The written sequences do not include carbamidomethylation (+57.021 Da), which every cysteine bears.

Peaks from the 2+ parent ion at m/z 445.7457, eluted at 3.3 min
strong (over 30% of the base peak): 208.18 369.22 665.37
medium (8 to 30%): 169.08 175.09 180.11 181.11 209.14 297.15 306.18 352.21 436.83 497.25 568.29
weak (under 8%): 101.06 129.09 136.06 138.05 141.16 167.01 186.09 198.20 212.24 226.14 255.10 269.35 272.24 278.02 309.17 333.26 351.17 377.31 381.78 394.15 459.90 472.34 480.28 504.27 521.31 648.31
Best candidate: QPPAQPPR, 0.99
Chemical formula: C39H63N13O11
Calculated monoisotopic mass: 889.4770 Da
Explained intensity: 71%
Bonds covered: 7 of 7
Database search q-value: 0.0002
Measured neutral mass: 889.477 Da
Ions assigned: 665.37 (y6) | 369.22 (y3) | 208.18 (b2-H2O) | 436.83 (parent-H2O^2) | 568.29 (y5) | 497.25 (y4) | 306.18 (b3-NH3) | 175.09 (y1) | 352.21 (y3-NH3) | 333.26 (y6^2) | 381.78 (y7^2) | 351.17 (y3-H2O) | 648.31 (y6-NH3) | 504.27 (b5-H2O) | 394.15 (b4) | 480.28 (y4-NH3) | 377.31 (b4-NH3) | 272.24 (y2) | 101.06 (a1) | 226.14 (b2)

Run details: Digestion of the proteins employed trypsin. Spectra were acquired on Orbitrap Fusion Lumos. The fragment scans are low resolution (about ±0.5 m/z).